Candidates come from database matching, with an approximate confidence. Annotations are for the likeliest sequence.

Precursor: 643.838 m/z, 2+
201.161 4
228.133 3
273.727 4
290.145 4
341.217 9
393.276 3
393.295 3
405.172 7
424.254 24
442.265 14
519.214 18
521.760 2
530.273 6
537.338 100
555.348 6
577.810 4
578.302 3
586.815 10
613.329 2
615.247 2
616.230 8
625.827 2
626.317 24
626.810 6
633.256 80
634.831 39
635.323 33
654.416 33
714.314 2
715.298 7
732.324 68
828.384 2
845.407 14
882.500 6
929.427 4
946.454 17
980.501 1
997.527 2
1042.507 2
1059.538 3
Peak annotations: 290.145: y2, 405.172: y3, 519.214: y4, 633.256: y5, 732.324: y6, 845.407: y7, 946.454: y8, 1059.538: y9, 530.273: y9++, 586.815: y10++, 228.133: b2, 341.217: b3, 442.265: b4, 555.348: b5, 654.416: b6, 882.500: b8, 997.527: b9, 615.247: y5-H2O, 616.230: y5-NH3, 714.314: y6-H2O, 715.298: y6-NH3, 828.384: y7-NH3, 929.427: y8-NH3, 1042.507: y9-NH3, 521.760: y9-NH3++, 577.810: y10-H2O++, 578.302: y10-NH3++, 424.254: b4-H2O, 537.338: b5-H2O, 980.501: b9-NH3, 634.831: parent-H2O++, 635.323: parent-NH3++
Leading candidate: [Carbamyl]-AILTLVNNDDR [fairly high, 90%]
Mods: carbamylation on the N-terminus
Formula: C53H91N17O20
Calculated mass: 1285.6626 Da
Cleavages seen: 9 of 10
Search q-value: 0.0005
Observed mass: 1285.661 Da

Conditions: Peptides were produced with trypsin as the protease. Which instrument and fragmentation? LTQ Orbitrap and CID.